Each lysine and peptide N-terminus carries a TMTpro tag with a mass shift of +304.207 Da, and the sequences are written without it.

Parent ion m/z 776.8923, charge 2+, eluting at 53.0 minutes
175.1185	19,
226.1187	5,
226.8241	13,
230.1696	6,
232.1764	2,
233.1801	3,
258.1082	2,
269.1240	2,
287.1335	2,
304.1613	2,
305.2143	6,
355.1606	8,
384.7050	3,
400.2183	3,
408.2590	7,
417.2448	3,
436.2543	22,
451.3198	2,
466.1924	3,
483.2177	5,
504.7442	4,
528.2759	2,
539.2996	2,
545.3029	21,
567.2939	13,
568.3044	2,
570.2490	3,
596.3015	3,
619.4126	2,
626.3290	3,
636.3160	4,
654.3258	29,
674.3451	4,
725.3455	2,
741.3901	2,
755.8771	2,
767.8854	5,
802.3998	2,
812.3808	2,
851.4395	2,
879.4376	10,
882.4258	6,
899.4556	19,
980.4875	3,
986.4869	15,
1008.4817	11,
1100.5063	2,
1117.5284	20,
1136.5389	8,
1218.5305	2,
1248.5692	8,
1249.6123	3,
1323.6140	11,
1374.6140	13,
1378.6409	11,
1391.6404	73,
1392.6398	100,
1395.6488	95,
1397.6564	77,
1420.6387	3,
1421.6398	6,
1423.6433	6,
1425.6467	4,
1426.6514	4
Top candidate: MMSPQEQLER
How sure: secure, 99%
Modifications: only the fixed ones; Chemical formula: C58[13C]7H110N16[15N]2O21S2; Calculated monoisotopic mass: 1551.7710 Da; Error: -0.6 ppm; Explained intensity: 36%
Annotation:
175.12	y1
287.13	y2-NH3
304.16	y2
305.21	whole tag
355.16	internal PQE
400.22	y3-NH3
408.26	a1
417.24	y3
436.25	b1
483.22	internal PQEQ
528.28	y4-NH3
539.30	a2
545.30	y4
567.29	b2
596.30	internal PQEQL
626.33	a3
636.32	b3-H2O
654.33	b3
674.35	y5
725.35	internal PQEQLE
767.89	p-H2O²⁺
802.40	y6
851.44	a5
879.44	b5
882.43	y7-NH3
899.46	y7
980.49	a6
986.49	y8
1008.48	b6
1100.51	y9-NH3
1117.53	y9
1136.54	b7
1249.61	b8

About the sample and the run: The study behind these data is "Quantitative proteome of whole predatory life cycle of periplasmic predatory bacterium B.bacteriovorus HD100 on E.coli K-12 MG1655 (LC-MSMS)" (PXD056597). The material is from Bdellovibrio bacteriovorus HD100. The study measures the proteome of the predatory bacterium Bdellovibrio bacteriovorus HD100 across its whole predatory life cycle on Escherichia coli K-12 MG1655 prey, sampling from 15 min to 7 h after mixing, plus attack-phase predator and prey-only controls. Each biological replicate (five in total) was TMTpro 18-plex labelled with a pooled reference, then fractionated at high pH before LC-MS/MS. The proteins were cleaved with trypsin. Instrument: Orbitrap Fusion Lumos.